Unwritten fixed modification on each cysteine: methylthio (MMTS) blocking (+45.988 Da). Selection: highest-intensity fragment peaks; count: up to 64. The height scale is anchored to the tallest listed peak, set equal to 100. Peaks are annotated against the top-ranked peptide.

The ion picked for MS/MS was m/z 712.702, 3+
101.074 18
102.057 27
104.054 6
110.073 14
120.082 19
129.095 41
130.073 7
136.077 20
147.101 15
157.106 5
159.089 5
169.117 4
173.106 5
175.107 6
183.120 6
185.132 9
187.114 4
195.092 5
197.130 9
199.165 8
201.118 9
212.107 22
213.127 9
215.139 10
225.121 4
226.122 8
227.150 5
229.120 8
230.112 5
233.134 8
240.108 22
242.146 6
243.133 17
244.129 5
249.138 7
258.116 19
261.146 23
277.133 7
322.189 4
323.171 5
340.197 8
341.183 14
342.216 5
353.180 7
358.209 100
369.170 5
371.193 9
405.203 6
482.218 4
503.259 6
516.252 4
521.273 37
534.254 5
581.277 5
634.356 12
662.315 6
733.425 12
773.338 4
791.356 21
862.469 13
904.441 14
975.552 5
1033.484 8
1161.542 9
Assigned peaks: {"y3": 358.209, "y4": 521.273, "y5": 634.356, "y6": 733.425, "y7": 862.469, "y8": 975.552, "b4": 534.254, "b5": 662.315, "b6": 791.356, "b7": 904.441, "b8": 1033.484, "b9": 1161.542, "b9^2": 581.277, "y2-NH3": 244.129, "y3-H2O": 340.197, "y3-NH3": 341.183, "y4-H2O": 503.259, "internal-EI-CO": 215.139, "internal-EV": 229.120, "internal-EI": 243.133, "internal-QEI-H2O": 353.180, "internal-QEI": 371.193, "E immonium": 102.057, "F immonium": 120.082, "Y immonium": 136.077}
Assignment: KEFEQEIEQLEVLYPNK - very high, 99%
Formula: C97H150N22O32; Calculated mass: 2135.0787 Da; Cleavages seen: 11 of 16; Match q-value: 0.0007; Precursor neutral mass: 2135.084 Da

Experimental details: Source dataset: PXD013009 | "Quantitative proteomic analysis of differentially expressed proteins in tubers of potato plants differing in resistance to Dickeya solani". Organism: Solanum tuberosum. Recorded for this sample: material: tuber tissue. Proteins were cut into peptides with trypsin. Mass spectrometer: Q Exactive.